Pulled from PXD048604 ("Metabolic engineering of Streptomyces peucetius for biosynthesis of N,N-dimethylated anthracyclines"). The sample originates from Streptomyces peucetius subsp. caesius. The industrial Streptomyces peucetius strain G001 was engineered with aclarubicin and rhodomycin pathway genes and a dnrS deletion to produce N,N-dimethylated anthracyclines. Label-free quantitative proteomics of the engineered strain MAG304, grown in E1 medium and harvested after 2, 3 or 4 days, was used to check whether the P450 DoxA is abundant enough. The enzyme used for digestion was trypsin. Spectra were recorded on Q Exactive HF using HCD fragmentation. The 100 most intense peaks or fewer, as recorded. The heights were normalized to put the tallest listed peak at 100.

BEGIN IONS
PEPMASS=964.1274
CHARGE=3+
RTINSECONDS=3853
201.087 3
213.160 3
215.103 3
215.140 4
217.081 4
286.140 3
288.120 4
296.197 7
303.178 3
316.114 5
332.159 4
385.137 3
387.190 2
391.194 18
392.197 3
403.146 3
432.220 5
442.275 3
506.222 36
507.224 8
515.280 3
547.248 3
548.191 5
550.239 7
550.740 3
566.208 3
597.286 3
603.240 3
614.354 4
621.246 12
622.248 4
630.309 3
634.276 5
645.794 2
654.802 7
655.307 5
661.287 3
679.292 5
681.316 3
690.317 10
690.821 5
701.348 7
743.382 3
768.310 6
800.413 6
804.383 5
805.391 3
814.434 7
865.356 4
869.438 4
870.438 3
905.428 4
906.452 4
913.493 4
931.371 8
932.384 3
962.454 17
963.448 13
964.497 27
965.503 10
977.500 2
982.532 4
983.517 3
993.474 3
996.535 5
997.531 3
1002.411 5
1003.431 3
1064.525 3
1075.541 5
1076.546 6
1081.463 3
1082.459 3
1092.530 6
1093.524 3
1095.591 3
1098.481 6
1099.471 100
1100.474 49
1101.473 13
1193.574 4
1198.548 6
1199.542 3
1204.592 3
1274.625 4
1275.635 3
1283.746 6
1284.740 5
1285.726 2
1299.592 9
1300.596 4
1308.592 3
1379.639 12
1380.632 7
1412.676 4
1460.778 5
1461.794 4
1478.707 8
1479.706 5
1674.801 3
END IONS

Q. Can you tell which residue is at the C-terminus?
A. The residue is arginine (R).

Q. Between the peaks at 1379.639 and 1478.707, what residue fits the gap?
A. The gap comes to 99.068. The residue that fits is valine (V), residue mass 99.068.

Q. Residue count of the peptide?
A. 26 residues long.

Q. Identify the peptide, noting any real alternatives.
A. DAESYLGEKVTDAVITVPAYFN(+0.98)DSER
Confidence: near certain

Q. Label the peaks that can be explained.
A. y9 1099.471, y9 iso1 1100.474, y4 506.222, y3 391.194, y9 iso2 1101.473, y5 621.246, b13 1379.639, b13²⁺ 690.317, y11 1299.592, y7 931.371, b14 1478.707, y4 iso1 507.224, b13 iso1 1380.632, y9²⁺ 550.239, b12²⁺ 654.802, y6 768.310, y10 1198.548, b10 1092.530, b13²⁺ iso1 690.821, b12²⁺ iso1 655.307, b5-H2O 548.191, b14 iso1 1479.706, b6 679.292, y8 1002.411, b3 316.114, b8 865.356, a3 288.120, y11 iso1 1300.596, b11 1193.574, int. IT 215.140, int. ES 217.081, y5 iso1 622.248, y12 1412.676, int. PAY 332.159, b5 566.208, b12 1308.592, int. VI 213.160, y3 iso1 392.197, y10 iso1 1199.542, b10 iso1 1093.524, y9-H2O 1081.463, b4 403.146, b4-H2O 385.137, int. DAV 286.140, y5-H2O 603.240, b16-H2O 1674.801, y9²⁺ iso1 550.740, b13-H2O²⁺ 681.316, b11²⁺ 597.286, b6-H2O 661.287, y9-H2O iso1 1082.459, a10 1064.525, int. AE 201.087, b12-H2O²⁺ 645.794, int. VTDA 387.190

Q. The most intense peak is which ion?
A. The ion observed at m/z 1099.471 is y9. It represents the last 9 residues (PAYFNDSER), charge 1+.